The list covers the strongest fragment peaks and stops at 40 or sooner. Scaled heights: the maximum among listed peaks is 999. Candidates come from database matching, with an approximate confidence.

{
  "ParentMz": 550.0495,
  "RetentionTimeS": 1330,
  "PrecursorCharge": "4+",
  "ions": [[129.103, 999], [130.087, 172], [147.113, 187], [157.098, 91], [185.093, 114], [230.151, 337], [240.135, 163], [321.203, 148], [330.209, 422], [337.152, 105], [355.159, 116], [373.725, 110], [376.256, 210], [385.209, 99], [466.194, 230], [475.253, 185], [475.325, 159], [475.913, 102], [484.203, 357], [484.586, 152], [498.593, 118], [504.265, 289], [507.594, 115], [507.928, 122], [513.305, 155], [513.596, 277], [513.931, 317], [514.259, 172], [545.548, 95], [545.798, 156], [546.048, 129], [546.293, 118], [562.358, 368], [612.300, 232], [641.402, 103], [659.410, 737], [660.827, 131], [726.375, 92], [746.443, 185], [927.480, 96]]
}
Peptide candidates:
* (-17.03)-QDKEKPEKDKEISPSVTKK 99%
Modified residues: cyclisation to pyroglutamate on the N-terminus
Formula: C95H161N25O34
Monoisotopic mass: 2196.1638 Da
Matched intensity: 83%
From protein: RING1 and YY1-binding protein (RYBP, Q8N488)
Position in protein: 87-105
Taxon: Homo sapiens
Observed mass: 2196.169 Da
Peak labels:
- y1-H2O, 129.103
- y1-NH3, 130.087
- y1, 147.113
- int(SP-CO), 157.098
- int(SP), 185.093
- int(TK), 230.151
- y6-H2O^2, 321.203
- y6^2, 330.209
- b3-H2O, 337.152
- b3, 355.159
- y7^2, 373.725
- y3, 376.256
- int(ISPS), 385.209
- b4-H2O, 466.194
- y4, 475.325
- b4, 484.203
- b12^3, 484.586
- int(PSVTK), 513.305
- b13^3, 513.596
- b13^3 13C, 513.931
- precursor-H2O^4, 545.548
- precursor-NH3^4, 545.798
- precursor-NH3^4 13C, 546.048
- y5, 562.358
- b5, 612.300
- y6-H2O, 641.402
- y6, 659.410
- b11-H2O^2, 660.827
- b12^2, 726.375
- y7, 746.443

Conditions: This one is from Homo sapiens. Protease for the digest: trypsin. Ions fragmented via HCD.